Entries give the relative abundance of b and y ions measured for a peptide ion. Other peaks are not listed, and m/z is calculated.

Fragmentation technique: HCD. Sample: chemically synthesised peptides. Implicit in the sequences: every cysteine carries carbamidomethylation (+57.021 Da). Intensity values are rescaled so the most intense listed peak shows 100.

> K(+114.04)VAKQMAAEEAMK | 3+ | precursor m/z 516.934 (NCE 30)
  147.113[69] = y1
  278.153[28] = y2
  342.214[33] = b2
  349.190[21] = y3
  400.726[16] = b6^2
  413.251[29] = b3
  478.233[29] = y4
  541.346[23] = b4
  607.276[42] = y5
  636.324[10] = b11^2
  669.404[30] = b5
  678.313[100] = y6
  749.350[66] = y7
  880.390[19] = y8

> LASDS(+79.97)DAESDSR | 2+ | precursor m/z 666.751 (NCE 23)
  175.119[7] = y1
  185.128[47] = b2
  262.151[50] = y2
  272.160[14] = b3
  377.178[14] = y3
  387.187[16] = b4
  464.210[38] = y4
  574.691[100] = y10^2
  593.253[26] = y5
  610.209[33] = y11^2
  664.290[22] = y6
  669.213[10] = b6
  740.250[7] = b7
  779.317[9] = y7
  869.292[13] = b8
  946.315[21] = y8
  1061.342[11] = y9
  1071.351[24] = b10
  1148.374[52] = y10
  1219.411[10] = y11

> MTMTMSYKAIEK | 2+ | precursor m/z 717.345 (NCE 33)
  147.113[46] = y1
  233.095[100] = b2
  276.155[22] = y2
  364.136[11] = b3
  389.239[12] = y3
  460.277[26] = y4
  465.184[19] = b4
  485.257[14] = y8^2
  535.781[21] = y9^2
  588.372[23] = y5
  601.301[39] = y10^2
  651.825[24] = y11^2
  751.435[18] = y6
  838.467[73] = y7
  969.507[67] = y8
  1045.452[15] = b9
  1070.555[89] = y9
  1201.596[45] = y10
  1302.643[16] = y11

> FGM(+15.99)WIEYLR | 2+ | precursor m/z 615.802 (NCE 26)
  175.119[17] = y1
  205.097[7] = b2
  288.203[8] = y2
  352.133[48] = b3
  451.266[21] = y3
  513.758[44] = y7^2
  538.212[15] = b4
  542.268[4] = y8^2
  580.309[63] = y4
  651.296[4] = b5
  693.393[59] = y5
  879.472[100] = y6
  1026.508[6] = y7
  1083.529[24] = y8

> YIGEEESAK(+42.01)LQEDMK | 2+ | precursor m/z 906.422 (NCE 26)
  147.113[10] = y1
  277.155[41] = b2
  278.153[25] = y2
  334.176[17] = b3
  393.180[15] = y3
  463.219[14] = b4
  522.223[28] = y4
  592.261[5] = b5
  650.281[43] = y5
  721.304[11] = b6
  763.365[50] = y6
  768.348[18] = y13^2
  824.890[12] = y14^2
  879.373[4] = b8
  933.471[53] = y7
  1004.508[37] = y8
  1049.479[20] = b9
  1091.540[73] = y9
  1162.563[10] = b10
  1220.583[39] = y10
  1349.625[44] = y11
  1478.668[5] = y12
  1534.691[4] = b13
  1535.689[100] = y13

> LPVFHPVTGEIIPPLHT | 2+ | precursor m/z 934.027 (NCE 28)
  211.144[3] = b2
  257.124[17] = y2
  310.213[3] = b3
  457.281[5] = b4
  467.261[6] = y4
  539.290[2] = b10^2
  564.314[100] = y5
  594.340[30] = b5
  595.832[2] = b11^2
  677.398[5] = y6
  705.891[8] = y13^2
  779.425[4] = y14^2
  790.461[4] = b7
  828.959[2] = y15^2
  874.498[15] = b16^2
  877.485[5] = y16^2
  891.509[2] = b8
  919.525[1] = y8
  976.546[2] = y9
  1077.594[8] = y10
  1190.657[15] = b11
  1273.715[35] = y12
  1303.741[62] = b12
  1400.794[2] = b13
  1410.774[5] = y13
  1610.930[7] = b15

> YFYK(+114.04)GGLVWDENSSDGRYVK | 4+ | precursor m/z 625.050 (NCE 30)
  147.113[11] = y1
  246.181[3] = y2
  311.139[18] = b2
  311.687[5] = y5^2
  409.245[1] = y3
  456.233[3] = y8^2
  472.237[2] = b7^2
  474.202[3] = b3
  485.888[2] = y12^3
  513.254[14] = y9^2
  518.911[2] = y13^3
  577.775[19] = y10^2
  622.367[13] = y5
  635.289[57] = y11^2
  675.333[4] = y17^3
  728.329[100] = y12^2
  729.687[13] = y18^3
  737.394[6] = y6
  773.362[3] = b5
  777.863[23] = y13^2
  778.710[2] = y19^3
  824.426[12] = y7
  830.383[5] = b6
  834.405[2] = y14^2
  862.916[3] = y15^2
  891.426[27] = y16^2
  911.458[11] = y8
  943.467[19] = b7
  1012.495[4] = y17^2
  1025.501[8] = y9
  1042.536[7] = b8
  1154.544[5] = y10
  1269.571[5] = y11